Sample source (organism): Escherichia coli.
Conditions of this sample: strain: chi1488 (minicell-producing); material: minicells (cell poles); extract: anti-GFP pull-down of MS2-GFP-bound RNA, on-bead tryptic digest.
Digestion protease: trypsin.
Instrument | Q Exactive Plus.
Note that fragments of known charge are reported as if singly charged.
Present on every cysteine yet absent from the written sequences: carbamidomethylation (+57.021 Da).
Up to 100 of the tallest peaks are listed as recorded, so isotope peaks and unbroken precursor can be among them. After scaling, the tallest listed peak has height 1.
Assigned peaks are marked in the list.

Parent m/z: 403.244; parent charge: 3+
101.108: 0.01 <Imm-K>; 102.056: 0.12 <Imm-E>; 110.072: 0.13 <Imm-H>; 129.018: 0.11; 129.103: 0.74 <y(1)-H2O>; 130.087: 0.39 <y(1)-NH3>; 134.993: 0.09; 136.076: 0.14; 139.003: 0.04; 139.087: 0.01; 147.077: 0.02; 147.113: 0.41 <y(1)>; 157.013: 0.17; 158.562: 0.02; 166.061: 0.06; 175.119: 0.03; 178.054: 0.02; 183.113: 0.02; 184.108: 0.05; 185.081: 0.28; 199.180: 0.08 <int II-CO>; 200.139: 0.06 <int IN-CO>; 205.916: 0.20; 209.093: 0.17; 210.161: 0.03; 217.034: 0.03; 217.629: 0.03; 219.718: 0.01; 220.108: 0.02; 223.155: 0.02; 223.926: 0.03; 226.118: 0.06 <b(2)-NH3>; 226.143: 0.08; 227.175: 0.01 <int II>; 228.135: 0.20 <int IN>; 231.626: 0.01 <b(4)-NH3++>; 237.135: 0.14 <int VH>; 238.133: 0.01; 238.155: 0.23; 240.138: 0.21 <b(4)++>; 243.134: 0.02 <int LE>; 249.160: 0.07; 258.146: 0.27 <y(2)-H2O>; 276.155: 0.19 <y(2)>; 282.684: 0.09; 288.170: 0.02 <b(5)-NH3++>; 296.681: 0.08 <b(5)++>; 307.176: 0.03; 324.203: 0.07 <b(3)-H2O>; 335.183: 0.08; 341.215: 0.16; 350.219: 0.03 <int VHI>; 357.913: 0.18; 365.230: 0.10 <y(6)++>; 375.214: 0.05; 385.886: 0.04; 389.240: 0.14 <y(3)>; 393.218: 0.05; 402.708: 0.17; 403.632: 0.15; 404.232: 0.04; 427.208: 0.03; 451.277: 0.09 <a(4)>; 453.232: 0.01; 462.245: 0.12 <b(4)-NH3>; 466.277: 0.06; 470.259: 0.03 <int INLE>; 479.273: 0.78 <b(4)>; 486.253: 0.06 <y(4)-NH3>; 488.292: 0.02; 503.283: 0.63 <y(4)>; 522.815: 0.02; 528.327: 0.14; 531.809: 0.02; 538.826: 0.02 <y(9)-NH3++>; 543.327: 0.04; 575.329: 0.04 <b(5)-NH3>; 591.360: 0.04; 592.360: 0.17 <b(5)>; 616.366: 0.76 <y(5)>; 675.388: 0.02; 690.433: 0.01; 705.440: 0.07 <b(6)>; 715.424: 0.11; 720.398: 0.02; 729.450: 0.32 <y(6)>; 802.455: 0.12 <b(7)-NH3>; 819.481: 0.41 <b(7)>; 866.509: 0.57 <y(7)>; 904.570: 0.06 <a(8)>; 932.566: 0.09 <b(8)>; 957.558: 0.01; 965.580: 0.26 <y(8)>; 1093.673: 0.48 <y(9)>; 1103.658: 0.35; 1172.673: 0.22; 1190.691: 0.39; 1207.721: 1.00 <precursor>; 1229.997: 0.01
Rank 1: NKVHIINLEK [99%]
Share of listed intensity explained: 68% | Cleavages seen: 9 of 9 | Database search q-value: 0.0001 | Taxon: Escherichia coli